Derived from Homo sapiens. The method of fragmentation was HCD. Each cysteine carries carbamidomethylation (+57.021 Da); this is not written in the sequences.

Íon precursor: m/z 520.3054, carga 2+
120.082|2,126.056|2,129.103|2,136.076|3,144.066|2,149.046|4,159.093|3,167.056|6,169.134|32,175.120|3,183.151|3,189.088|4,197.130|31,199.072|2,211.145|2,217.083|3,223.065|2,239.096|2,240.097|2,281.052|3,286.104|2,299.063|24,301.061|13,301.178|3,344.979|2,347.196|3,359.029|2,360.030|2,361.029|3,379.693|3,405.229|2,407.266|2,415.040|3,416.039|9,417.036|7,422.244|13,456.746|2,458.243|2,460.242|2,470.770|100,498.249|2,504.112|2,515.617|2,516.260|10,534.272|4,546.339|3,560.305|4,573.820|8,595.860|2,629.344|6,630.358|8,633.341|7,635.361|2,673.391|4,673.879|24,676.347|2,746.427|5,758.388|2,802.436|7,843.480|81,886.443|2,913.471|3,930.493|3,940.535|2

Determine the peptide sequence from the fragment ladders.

Precursor m/z = 520.3054, charge = 2+, neutral mass = 1038.596 Da.

From a start of water plus a proton (19.018), the y ions read from the C-terminal end:
y1 175.120: +156.102 = R
y3 405.229: +230.109 = a gap that fits E + T, or M + V (order open)
y4 534.272: +129.043 = E
y5 633.341: +99.069 = V
y6 746.427: +113.086 = L/I
y7 843.480: +97.053 = P
y8 940.535: +97.055 = P
From: last y ion; to: whole peptide (MH+); difference: 99.07 = V

b fragments, read from the N-terminus, starting with one proton (1.007):
b2 197.130: +196.123 = a gap that fits P + V (order open)
b4 407.266: +210.136 = a gap that fits L/I + P (order open)

These steps get as far as VPPLVE<gap 230.109>R, leaving the gaps open. Leu and Ile weigh the same, so both are written L.

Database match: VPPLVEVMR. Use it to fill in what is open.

- VM: calculated 230.109, observed 230.109
The peptide's calculated mass is 1038.590 Da.

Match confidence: 99%
Identified fragments:
* 169.13 = a(2)
* 175.12 = y(1)
* 183.15 = internal-PL-CO
* 197.13 = b(2)
* 211.15 = internal-PL
* 405.23 = y(3)
* 407.27 = b(4)
* 422.24 = y(7)²⁺
* 470.77 = y(8)²⁺
* 516.26 = y(4)-H2O
* 534.27 = y(4)
* 633.34 = y(5)
* 746.43 = y(6)
* 843.48 = y(7)
* 940.54 = y(8)